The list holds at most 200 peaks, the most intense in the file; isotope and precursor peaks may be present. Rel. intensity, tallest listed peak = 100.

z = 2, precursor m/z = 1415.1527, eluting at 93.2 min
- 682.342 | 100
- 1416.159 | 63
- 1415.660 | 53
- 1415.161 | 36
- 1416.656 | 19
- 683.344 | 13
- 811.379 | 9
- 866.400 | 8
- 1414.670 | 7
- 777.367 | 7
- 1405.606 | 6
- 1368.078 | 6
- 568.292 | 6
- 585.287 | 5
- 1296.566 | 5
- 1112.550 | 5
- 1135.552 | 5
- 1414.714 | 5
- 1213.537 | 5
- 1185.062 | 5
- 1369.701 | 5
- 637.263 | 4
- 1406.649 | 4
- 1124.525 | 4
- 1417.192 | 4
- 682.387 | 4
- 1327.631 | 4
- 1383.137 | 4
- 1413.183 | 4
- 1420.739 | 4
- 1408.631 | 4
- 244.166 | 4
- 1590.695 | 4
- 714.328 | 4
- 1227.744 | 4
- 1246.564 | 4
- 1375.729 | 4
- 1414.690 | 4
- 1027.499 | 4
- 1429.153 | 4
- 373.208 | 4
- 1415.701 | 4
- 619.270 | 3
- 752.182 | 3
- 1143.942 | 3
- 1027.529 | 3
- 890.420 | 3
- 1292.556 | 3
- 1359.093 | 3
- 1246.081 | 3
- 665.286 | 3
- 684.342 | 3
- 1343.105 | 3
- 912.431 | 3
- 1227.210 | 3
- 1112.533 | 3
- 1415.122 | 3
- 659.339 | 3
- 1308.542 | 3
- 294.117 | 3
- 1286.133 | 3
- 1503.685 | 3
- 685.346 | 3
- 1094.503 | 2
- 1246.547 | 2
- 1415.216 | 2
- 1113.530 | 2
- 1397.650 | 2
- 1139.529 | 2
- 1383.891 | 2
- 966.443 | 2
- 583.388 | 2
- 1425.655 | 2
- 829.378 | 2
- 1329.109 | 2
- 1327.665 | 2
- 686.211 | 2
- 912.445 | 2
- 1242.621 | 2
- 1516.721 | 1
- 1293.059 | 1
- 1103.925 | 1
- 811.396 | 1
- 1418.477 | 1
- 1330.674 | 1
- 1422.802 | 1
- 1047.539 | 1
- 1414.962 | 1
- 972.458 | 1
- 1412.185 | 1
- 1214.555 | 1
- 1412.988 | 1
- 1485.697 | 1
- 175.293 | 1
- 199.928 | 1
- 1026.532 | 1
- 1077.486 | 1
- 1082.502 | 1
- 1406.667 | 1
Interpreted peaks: 244.166 is y2; 373.208 is y3; 585.287 is y5; 682.342 is y6; 683.344 is y6 isotope; 684.342 is y6 2nd isotope; 685.346 is y6 3rd isotope; 777.367 is b7; 811.379 is y7; 912.431 is y8; 1094.503 is b10-H2O; 1112.550 is y10; 1213.537 is b11; 1327.631 is y12; 1329.109 is y24++; 1406.649 is p-NH3++; 1415.161 is p++; 1415.660 is p++ isotope; 1416.159 is p++ 2nd isotope; 1416.656 is p++ 3rd isotope
Top hit: TAMSSWLSTFTTSTSQSLTEPPDEKP
Conf.: fairly high
Formula: C122H189N29O46S; Theoretical neutral mass: 2828.3062 Da; Cleavages seen: 11 of 25; Protein match: Late secretory pathway protein AVL9 homolog (AVL9, Q8NBF6); Location: 623-648; Order not shown by the fragments: T1-A2, M3-L7, S8-T11, T12-T14, S15-Q16, S17-L18, P22-D23, K25-P26

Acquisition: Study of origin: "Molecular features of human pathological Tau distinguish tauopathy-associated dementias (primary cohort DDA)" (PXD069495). Sample from Homo sapiens. Recorded for this sample: material: cerebral cortex; clinical group: chronic traumatic encephalopathy; extract: sarkosyl-insoluble fraction. Digestion: trypsin. Spectra were acquired on timsTOF Pro.